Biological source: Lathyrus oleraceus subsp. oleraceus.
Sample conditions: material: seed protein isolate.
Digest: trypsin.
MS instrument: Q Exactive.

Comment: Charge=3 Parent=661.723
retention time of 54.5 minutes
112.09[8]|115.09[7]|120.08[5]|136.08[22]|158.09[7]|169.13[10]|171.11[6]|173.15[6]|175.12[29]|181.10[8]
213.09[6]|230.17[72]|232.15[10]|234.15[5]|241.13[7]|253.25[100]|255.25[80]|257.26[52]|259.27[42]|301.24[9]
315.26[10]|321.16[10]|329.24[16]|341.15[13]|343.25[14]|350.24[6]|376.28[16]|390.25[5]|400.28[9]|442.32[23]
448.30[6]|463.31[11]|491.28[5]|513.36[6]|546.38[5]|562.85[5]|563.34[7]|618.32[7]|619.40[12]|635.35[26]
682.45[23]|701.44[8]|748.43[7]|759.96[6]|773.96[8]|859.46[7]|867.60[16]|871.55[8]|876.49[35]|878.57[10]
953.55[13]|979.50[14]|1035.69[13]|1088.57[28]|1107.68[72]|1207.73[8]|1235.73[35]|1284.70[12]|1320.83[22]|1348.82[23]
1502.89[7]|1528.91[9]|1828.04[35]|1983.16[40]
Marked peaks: 175.12 = y1+ +R; 635.35 = y5+; 748.43 = y6+ +L; 876.49 = y7+ +Q; 1088.57 = y9+ +PD; 1284.70 = y11+ +PV; 329.24 = b1+ +[+229.1629]-V; 442.32 = b2+ +L; 350.24 = b4++ +TR; 448.30 = b6++ +PV; 1235.73 = b9+ +PDQ; 1348.82 = b10+ +L; 773.96 = b12++ +PT; 158.09 = y1-NH3+; 321.16 = y2-NH3+; 618.32 = y5-NH3+; 859.46 = y7-NH3+; 682.45 = b4-NH3+; 390.25 = b5-NH3++; 878.57 = b6-NH3+; 1528.91 = b12-H2O+; 301.24 = a1+; 1207.73 = a9+; 1320.83 = a10+; 1983.16 = precursor+; 341.15 = int(PDQ); 112.09 = imm. R-NH3; 136.08 = imm. Y; 230.17 = whole tag
Possible peptides:
  [+229.1629]-VLTRPVPDQLPTVYR: 0.99
Modified residues: a TMT 6/10/11-plex tag on the N-terminus; Molecular formula: C88[13C]4H152N23[15N]O24; Theoretical neutral mass: 1982.1516 Da; Explained intensity: 45%; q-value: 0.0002; Species: Pisum sativum; Residues whose order the peaks leave open: T3-R4, P5-V6, P7-D8, P11-T12, V13-Y14